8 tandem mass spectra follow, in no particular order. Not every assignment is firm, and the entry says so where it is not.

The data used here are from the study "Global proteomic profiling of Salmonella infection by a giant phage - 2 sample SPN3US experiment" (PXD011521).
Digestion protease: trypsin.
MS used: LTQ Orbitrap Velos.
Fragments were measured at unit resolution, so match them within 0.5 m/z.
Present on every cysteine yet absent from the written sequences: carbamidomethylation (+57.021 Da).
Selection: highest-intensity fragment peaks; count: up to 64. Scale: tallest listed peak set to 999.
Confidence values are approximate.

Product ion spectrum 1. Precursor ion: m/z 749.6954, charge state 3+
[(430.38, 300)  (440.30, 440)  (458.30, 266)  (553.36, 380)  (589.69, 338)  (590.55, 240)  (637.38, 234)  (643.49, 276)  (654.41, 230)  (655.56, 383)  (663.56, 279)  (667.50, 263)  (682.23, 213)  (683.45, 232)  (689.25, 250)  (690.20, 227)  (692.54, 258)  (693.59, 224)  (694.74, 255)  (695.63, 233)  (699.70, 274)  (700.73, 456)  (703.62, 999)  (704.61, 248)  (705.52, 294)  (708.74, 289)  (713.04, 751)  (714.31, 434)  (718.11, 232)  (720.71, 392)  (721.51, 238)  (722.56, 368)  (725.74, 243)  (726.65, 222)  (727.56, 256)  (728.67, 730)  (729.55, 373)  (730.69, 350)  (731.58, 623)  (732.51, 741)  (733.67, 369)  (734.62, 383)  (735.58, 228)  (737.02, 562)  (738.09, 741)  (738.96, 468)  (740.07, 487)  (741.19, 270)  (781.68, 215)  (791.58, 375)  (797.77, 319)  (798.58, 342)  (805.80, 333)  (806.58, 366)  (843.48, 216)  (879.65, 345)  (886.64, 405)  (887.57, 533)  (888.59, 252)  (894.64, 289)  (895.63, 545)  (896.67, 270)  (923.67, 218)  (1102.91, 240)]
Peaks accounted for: y4 (440.30), y5 (553.36), y11^2 (589.69), y16^2 (895.63), b4 (458.30), b13-H2O^2 (718.11), b14^2 or b7 (791.58)
Best candidate: FPNVYGIDM[Dioxidation]PTANELIAHGR (25%)

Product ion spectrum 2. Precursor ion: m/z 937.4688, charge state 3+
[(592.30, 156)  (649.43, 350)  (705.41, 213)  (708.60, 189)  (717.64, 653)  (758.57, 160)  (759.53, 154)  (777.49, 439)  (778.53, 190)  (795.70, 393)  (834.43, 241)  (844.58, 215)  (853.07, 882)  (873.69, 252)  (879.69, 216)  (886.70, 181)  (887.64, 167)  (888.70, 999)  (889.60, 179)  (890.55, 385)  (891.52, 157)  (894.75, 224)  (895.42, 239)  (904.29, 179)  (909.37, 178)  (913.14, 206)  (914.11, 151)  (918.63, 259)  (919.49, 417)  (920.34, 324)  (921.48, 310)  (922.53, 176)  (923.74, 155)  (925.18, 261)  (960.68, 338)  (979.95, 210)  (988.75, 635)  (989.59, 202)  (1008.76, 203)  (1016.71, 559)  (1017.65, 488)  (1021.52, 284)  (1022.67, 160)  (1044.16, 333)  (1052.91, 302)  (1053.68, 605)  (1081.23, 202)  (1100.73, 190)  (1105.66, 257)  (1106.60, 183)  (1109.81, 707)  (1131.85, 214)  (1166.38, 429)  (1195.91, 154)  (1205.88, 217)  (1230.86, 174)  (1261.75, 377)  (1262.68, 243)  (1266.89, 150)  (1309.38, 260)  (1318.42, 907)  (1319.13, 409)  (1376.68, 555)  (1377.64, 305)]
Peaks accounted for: y5 (649.43), y6 (777.49), y7 (890.55), y8 (1021.52), y12^2 (717.64), y13^2 (795.70), y14^2 (853.07), y15^2 (888.70), y17^2 (988.75), y18^2 (1052.91), y19^2 (1109.81), y20^2 (1166.38), y21^2 (1230.86), b5 (592.30), b6 (705.41), b7 (834.43), b10 (1105.66), b12 (1376.68), b16^2 (895.42), b17^2 (960.68), b19^2 (1081.23), b20^2 (1131.85), b22^2 (1261.75), b23^2 (1318.42), y19-H2O^2 (1100.73), b23-H2O^2 (1309.38), y6 isotope (778.53), y7 isotope (891.52), y8 isotope (1022.67), b10 isotope (1106.60), b12 isotope (1377.64)
Best candidate: DYAELLESIADRPDAEMLQTM[Oxidation]LLR via the M+1 peak (90%)
Calculated monoisotopic mass: 2808.3674 Da | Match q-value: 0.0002 | Order not fixed by the main ion series: D1-A3, S8-I9, P13-E16, M21-L22

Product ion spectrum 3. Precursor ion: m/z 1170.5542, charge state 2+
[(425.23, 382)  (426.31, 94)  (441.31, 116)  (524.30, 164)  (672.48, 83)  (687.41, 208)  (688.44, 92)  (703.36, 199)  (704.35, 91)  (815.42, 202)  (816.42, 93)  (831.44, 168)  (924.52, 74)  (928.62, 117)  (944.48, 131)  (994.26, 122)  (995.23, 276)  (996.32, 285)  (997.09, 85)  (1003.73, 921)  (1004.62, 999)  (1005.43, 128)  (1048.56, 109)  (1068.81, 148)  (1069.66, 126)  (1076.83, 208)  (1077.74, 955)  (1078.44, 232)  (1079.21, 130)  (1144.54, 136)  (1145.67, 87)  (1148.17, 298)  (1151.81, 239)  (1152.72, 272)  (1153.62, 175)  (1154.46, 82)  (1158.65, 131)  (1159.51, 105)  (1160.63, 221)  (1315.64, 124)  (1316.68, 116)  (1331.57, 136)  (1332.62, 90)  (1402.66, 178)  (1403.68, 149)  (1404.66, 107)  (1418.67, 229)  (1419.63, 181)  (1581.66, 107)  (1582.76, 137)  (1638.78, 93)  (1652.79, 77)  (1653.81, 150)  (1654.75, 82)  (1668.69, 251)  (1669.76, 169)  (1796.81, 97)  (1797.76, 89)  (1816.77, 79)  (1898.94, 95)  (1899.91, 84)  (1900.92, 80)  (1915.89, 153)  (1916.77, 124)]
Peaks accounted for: nothing assigned
Best candidate: none found

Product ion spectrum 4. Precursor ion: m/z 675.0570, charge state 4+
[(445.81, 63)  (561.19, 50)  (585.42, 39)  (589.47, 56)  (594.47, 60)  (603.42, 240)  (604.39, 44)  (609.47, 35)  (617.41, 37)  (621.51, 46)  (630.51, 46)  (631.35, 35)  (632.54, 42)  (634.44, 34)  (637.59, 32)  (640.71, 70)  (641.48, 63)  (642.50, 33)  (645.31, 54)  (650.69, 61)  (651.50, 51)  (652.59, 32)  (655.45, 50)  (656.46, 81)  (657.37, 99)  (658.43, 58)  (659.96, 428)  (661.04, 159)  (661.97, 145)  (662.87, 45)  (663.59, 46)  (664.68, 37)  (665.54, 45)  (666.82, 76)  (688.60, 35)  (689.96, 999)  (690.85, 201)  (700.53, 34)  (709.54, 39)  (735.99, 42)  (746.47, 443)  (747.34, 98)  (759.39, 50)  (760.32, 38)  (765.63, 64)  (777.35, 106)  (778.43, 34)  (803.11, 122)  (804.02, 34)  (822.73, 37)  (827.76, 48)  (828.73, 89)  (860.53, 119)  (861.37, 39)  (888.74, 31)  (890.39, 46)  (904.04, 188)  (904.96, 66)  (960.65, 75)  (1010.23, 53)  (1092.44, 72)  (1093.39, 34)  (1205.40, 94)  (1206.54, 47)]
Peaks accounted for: y12^2 (689.96), y13^2 (746.47), y14^2 (803.11), y15^2 (860.53), y16^2 (904.04), b7 (777.35), b8 (890.39), b10 (1092.44), b11 (1205.40), b12^2 (659.96), b5-H2O (561.19), b11^2 or y16^3 (603.42), b7 isotope (778.43), b10 isotope (1093.39)
Best candidate: EGDNYVVLSDILGDEDHLGDMDFK via the M+1 peak (90%)
Calculated monoisotopic mass: 2695.1959 Da | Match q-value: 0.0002 | Order not fixed by the main ion series: E1-V7, G13-K24

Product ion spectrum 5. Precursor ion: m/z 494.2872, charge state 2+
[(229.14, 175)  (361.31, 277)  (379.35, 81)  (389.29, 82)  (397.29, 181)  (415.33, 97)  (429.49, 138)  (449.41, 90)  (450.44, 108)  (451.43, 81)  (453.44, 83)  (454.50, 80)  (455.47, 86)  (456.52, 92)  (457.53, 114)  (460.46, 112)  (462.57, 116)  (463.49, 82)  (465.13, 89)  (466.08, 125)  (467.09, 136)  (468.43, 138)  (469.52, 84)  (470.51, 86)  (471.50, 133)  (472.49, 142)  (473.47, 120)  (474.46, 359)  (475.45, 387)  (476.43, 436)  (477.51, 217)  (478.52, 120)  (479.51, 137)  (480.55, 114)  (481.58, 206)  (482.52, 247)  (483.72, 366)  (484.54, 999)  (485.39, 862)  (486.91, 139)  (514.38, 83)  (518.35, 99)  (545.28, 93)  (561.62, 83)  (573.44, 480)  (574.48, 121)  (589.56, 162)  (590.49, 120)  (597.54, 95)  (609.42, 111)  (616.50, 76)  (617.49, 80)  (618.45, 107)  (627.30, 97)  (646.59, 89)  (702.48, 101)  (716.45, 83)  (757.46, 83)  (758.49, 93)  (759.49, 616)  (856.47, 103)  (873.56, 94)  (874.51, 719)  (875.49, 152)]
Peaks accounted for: y3 (361.31), y4 (474.46), y5 (573.44), y6 (702.48), y7 (759.49), y8 (874.51), b2 (229.14), b5 (514.38), b6 (627.30), y8-H2O (856.47), y5 isotope (574.48), y8 isotope (875.49)
Best candidate: IDGQ[Deamidated]VITIK (98%)
Calculated monoisotopic mass: 986.5648 Da | Mass error: -5.0 ppm | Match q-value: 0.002 | Order not fixed by the main ion series: T7-K9

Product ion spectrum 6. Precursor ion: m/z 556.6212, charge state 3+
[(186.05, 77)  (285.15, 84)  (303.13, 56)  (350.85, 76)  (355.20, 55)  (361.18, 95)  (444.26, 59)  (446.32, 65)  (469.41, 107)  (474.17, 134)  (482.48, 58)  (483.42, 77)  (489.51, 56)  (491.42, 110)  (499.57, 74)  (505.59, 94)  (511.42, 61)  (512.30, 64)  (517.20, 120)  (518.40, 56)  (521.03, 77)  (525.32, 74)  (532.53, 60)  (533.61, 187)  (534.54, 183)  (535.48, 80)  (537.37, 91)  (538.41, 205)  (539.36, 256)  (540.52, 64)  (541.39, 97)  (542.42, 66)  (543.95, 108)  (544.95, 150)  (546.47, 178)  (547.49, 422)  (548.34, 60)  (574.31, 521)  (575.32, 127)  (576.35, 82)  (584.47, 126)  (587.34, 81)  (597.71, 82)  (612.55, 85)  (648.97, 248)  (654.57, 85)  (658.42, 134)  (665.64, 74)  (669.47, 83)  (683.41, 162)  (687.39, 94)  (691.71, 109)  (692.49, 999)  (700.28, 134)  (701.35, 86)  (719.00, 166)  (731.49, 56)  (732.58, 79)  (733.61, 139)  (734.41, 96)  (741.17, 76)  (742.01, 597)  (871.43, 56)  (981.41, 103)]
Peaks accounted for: y3 (303.13), y5 (517.20), y6 (574.31), y7 (687.39), y9^2 (469.41), y11^2 (584.47), y12^2 (648.97), y13^2 (692.49), y14^2 (742.01), b2 (186.05), b3 (285.15), b9 (981.41), b9^2 (491.42), b10^2 (547.49), b14^2 (719.00), b4-NH3 (355.20), b13^2 or y13-H2O^2 (683.41), y6 isotope (575.32)
Best candidate: ANVSQ[Deamidated]VMHIIGDVAGR (95%)
Calculated monoisotopic mass: 1666.8461 Da | Mass error: -2.6 ppm | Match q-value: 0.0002 | Order not fixed by the main ion series: A1-N2, V6-M7, H8-I9, D12-V13, G15-R16

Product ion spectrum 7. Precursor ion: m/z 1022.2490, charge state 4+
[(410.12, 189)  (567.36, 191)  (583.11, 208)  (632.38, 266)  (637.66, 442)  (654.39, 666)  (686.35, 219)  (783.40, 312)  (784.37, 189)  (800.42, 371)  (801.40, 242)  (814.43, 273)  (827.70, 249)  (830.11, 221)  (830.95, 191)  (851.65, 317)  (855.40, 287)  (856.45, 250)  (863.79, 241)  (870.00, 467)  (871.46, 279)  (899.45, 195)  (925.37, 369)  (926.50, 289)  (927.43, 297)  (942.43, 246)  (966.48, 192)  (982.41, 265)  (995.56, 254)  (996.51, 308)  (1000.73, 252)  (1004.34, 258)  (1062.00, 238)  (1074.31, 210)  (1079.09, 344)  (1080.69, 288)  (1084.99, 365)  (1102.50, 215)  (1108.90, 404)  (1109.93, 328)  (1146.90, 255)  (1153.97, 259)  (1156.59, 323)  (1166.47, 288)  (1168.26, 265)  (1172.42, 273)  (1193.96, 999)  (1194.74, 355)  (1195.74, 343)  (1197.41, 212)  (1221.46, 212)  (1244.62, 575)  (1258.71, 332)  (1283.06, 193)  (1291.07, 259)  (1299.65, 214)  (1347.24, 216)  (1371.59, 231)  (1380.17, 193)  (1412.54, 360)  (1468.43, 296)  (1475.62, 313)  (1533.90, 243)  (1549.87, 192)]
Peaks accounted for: y5 (583.11), y7 (783.40), y9 (925.37), y10 (996.51), y14 (1412.54), y19^2 (942.43), y22^2 (1108.90), y24^2 (1193.96), y25^2 (1244.62), b10 (1156.59), b20^2 (1102.50), y6 or b6 (654.39), y7 isotope (784.37)
Best candidate: LEALLNFQQVTLDLTGLDM[Oxidation]ASASLLDEATAAAEAMAM[Dioxidation]AK (20%) or LEALLNFQQVTLDLTGLDM[Oxidation]ASASLLDEATAAAEAM[Dioxidation]AMAK (20%)

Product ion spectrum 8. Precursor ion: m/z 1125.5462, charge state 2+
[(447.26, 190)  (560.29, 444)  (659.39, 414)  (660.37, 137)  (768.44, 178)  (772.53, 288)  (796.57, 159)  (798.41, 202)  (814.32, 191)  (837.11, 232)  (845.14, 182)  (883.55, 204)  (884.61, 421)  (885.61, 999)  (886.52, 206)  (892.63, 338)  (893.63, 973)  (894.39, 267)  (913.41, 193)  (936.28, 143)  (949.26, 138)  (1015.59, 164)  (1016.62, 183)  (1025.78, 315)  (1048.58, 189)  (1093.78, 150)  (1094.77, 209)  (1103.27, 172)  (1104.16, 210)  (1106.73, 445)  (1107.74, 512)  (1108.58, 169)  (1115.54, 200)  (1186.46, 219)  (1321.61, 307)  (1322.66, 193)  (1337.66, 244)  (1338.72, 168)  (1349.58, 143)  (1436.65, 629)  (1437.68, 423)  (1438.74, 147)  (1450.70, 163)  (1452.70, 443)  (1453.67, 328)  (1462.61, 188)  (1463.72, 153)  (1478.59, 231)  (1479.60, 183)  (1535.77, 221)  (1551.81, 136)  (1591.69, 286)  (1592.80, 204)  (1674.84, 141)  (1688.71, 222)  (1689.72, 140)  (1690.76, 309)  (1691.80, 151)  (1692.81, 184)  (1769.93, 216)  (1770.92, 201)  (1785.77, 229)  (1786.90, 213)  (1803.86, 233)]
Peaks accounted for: y4 (447.26), y5 (560.29), y6 (659.39), y7 (772.53), y8 (885.61), y9 (1048.58), y12 (1321.61), y13 (1436.65), y14 (1535.77), y14^2 (768.44), y15 (1688.71), y15^2 (845.14), y16 (1785.77), y16^2 (893.63), y18^2 (1025.78), b7 (814.32), b13 (1478.59), b14 (1591.69), b15 (1690.76), b16 (1803.86), y18-H2O^2 (1016.62), y6 isotope (660.37), y8 isotope (886.52), y12 isotope (1322.66), y13 isotope (1437.68), b13 isotope (1479.60), b14 isotope (1592.80), y15 isotope (1689.72), b15 isotope (1691.80), y16 isotope (1786.90)
Best candidate: AEYTPH[Oxidation]VDTGDYIIVLNADK (25%) or AEYTP[Oxidation]HVDTGDYIIVLNADK (10%)